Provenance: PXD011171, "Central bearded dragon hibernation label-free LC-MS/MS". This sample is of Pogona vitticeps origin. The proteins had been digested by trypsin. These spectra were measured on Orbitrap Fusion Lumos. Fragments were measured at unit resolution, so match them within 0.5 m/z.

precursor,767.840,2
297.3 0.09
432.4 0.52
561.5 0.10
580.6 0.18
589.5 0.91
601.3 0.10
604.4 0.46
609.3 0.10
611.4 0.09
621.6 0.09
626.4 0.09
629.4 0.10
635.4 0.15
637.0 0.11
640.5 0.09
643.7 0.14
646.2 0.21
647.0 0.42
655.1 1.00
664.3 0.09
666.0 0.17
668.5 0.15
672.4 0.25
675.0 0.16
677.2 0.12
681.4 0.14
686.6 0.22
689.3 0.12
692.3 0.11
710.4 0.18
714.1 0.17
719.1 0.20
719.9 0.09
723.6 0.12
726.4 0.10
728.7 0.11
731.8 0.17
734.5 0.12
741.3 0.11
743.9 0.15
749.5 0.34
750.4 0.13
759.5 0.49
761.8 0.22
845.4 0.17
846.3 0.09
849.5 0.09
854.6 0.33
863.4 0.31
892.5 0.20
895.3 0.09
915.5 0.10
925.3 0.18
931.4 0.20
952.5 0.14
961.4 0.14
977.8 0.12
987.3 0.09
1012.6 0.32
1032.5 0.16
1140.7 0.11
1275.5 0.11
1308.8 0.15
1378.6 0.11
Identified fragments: 604.4 is y5, 863.4 is y8, 432.4 is y8++, 589.5 is y11++, 647.0 is y12++, 672.4 is b6, 931.4 is b9, 961.4 is y9-NH3, 1032.5 is y10-NH3, 1275.5 is y12-NH3, 741.3 is b7-H2O
Top candidate: LEDQADSGDGERSR
Reliability: near certain, 99%
Alternative assignments: none
Elemental formula: C58H95N21O28; Calculated mass: 1533.6655 Da; Share of listed intensity explained: 29%; Bonds covered: 4 of 13; Protein's organism: Pogona vitticeps; Order not fixed by the main ion series: L1-E2, Q4-D6, S7-D9, G10-R14